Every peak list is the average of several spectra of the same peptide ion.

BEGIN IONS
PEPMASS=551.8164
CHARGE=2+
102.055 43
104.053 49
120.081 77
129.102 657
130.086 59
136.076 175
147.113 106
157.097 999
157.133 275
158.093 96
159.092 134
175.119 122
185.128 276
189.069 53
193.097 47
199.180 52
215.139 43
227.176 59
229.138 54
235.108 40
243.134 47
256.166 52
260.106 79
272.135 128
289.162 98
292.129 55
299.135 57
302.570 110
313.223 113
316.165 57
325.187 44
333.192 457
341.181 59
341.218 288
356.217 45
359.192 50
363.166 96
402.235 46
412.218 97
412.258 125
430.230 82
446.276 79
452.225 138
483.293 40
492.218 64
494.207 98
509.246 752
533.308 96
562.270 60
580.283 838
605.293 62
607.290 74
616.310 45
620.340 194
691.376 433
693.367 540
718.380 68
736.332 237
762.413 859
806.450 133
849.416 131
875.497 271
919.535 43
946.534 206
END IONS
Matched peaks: 147.113 [y1 +K] | 333.192 [y2 +W] | 446.276 [y3 +L] | 533.308 [y4 +S] | 620.340 [y5 +S] | 691.376 [y6 +A] | 762.413 [y7 +A] | 875.497 [y8 +I] | 946.534 [y9 +A] | 157.097 [b1 +(carb)-L] | 341.218 [b3 +AI] | 412.258 [b4 +A] | 483.293 [b5 +A] | 130.086 [y1-NH3] | 316.165 [y2-NH3] | 129.102 [a1] | 313.223 [a3] | 157.133 [AI-CO internal] | 185.128 [AI internal] | 256.166 [AIA internal] | 359.192 [ASSL internal] | 159.092 [imm W]
Peptide candidates:
1. (carb)-LAIAASSLWK [0.99]
Modified residues: carbamylation on the N-terminus; Explained intensity: 53%; Bonds covered: 9 of 9; From protein: Periplasmic oligopeptide-binding protein OppA (oppA, P23843); Species: Escherichia coli; Residues the ladder does not order: none

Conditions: The analysed material came from Escherichia coli. Fragment ions were generated by HCD.